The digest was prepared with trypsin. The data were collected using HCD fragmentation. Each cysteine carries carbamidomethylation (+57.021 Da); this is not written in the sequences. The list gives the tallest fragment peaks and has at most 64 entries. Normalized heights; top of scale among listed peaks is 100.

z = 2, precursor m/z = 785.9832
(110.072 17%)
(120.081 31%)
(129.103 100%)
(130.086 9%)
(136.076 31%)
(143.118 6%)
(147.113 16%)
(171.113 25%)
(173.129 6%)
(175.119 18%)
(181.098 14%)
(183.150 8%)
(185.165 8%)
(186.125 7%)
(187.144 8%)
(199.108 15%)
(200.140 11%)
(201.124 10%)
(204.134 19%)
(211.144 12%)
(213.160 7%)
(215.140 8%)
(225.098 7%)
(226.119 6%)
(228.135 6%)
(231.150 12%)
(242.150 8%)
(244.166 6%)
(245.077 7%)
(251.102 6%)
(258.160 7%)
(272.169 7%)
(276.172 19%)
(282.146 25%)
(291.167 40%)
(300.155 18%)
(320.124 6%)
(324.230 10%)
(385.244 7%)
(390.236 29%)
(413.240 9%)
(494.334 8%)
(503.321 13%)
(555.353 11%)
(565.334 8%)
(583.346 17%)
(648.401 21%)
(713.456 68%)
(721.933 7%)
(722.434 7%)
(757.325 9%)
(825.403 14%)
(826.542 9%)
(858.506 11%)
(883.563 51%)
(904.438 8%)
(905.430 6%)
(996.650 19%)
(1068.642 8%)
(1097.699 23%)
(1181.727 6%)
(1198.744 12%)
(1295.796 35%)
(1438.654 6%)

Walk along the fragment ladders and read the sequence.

For the precursor at m/z 785.9832 in charge state 2+, the neutral mass is 1569.952 Da.

y ions: C-terminus first, starting mass water plus a proton (19.018):
y1 147.113: +128.095 = K
y2 204.134: +57.021 = G
y3 291.167: +87.033 = S
y4 390.236: +99.069 = V
y5 503.321: +113.085 = L/I
y7 713.456: +210.135 = a gap (could be L/I + P, in either order)
y8 826.542: +113.086 = L/I
y9 883.563: +57.021 = G
y10 996.650: +113.087 = L/I
y11 1097.699: +101.049 = T
y12 1198.744: +101.045 = T
y13 1295.796: +97.052 = P
The last y ion falls 275.16 short of MH+, which corresponds to a gap (could be F + K, in either order)

Starting from a proton (1.007), the b series reads from the N-terminus:
b2 276.172: +275.165 = a gap (could be F + K, in either order)
b? 858.506: +582.334 = a gap of unknown composition
b? 1068.642: +210.136 = a gap (could be L/I + P, in either order)
b? 1181.727: +113.085 = L/I

Together the steps give [gap 275.165]PTTLGL[gap 210.136]LVSGK, with each open stretch written as its mass. L = Leu or Ile.

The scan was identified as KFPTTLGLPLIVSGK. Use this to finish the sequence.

275.165 = KF (calculated 275.163)
210.136 = PL (calculated 210.137)
Whole peptide: calculated 1569.949 Da, measured 1569.952.

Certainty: 0.99
Assigned peaks:
- y1, 147.113
- y2, 204.134
- y3, 291.167
- y4, 390.236
- y5, 503.321
- y7, 713.456
- y8, 826.542
- y9, 883.563
- y10, 996.650
- y11, 1097.699
- y12, 1198.744
- y13, 1295.796
- y13(2+), 648.401
- y14(2+), 721.933
- b2, 276.172
- b8, 858.506
- b10, 1068.642
- b11, 1181.727
- y1-18, 129.103
- y1-17, 130.086
- y2-18, 186.125
- b2-18, 258.160
- int(LG-28), 143.118
- int(LG), 171.113
- int(PT-18), 181.098
- int(LP-28), 183.150
- int(IV-28), 185.165
- int(TL-28), 187.144
- int(PT), 199.108
- int(LP), 211.144
- int(IV), 213.160
- int(TL), 215.140
- int(PTT-18), 282.146
- int(PTT), 300.155
- int(LPL), 324.230
- int(TLGL), 385.244
- int(PTTL), 413.240
- int(PTTLGL), 583.346
- imm F, 120.081
- y14(2+) iso1, 722.434